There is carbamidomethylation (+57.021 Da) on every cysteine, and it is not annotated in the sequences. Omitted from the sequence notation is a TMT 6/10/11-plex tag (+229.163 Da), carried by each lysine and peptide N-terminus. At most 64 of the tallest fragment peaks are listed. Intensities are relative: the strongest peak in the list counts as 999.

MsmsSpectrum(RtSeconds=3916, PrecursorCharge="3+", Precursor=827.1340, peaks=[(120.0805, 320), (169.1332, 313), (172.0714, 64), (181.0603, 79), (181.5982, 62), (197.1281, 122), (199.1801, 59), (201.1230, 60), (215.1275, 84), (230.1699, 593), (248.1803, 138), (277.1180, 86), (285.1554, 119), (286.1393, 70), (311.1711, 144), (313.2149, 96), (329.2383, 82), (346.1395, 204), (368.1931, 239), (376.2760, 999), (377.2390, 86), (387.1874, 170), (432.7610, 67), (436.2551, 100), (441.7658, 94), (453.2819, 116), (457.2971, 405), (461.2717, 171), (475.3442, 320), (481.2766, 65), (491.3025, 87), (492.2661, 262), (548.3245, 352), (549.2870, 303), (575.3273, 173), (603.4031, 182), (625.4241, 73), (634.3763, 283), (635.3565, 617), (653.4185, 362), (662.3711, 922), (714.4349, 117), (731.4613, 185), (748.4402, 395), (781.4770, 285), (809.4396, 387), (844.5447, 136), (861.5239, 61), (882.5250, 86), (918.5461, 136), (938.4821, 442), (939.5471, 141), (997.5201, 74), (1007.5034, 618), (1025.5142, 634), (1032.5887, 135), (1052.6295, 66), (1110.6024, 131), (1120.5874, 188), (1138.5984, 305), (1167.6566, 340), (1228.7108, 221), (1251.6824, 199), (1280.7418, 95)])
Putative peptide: FDGIFESLLPVNGLLSGDK, secure, 99%
Mods: only the fixed ones; Share of listed intensity explained: 69%; Backbone bonds with an ion: 17 of 18; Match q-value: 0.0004; Protein match: Epidermal growth factor receptor substrate 15-like 1 (Eps15l1, A0A8I6A726); Protein positions: 131-149; Precursor neutral mass: 2478.380 Da; Residues the ladder does not order: P10-V11
Fragment assignments:
m/z 120.0805: F immonium
m/z 169.1332: int PV-CO
m/z 172.0714: int NG
m/z 197.1281: int PV
m/z 201.1230: int SL
m/z 230.1699: whole tag
m/z 277.1180: int FE
m/z 285.1554: int NGL
m/z 286.1393: int DGI
m/z 311.1711: int PVN
m/z 368.1931: int PVNG
m/z 376.2760: y1
m/z 377.2390: b1
m/z 481.2766: int PVNGL
m/z 491.3025: y2
m/z 492.2661: b2
m/z 548.3245: y3
m/z 549.2870: b3
m/z 634.3763: a4
m/z 635.3565: y4
m/z 662.3711: b4
m/z 748.4402: y5
m/z 809.4396: b5
m/z 861.5239: y6
m/z 918.5461: y7
m/z 938.4821: b6
m/z 997.5201: a7
m/z 1007.5034: b7-H2O
m/z 1025.5142: b7
m/z 1032.5887: y8
m/z 1110.6024: a8
m/z 1120.5874: b8-H2O
m/z 1138.5984: b8
m/z 1228.7108: y10
m/z 1251.6824: b9

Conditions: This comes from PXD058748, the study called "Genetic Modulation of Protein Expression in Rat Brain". The biological material was derived from Rattus norvegicus. Sample details: material: whole brain. enzyme=trypsin. Acquisition: HCD on Orbitrap Fusion.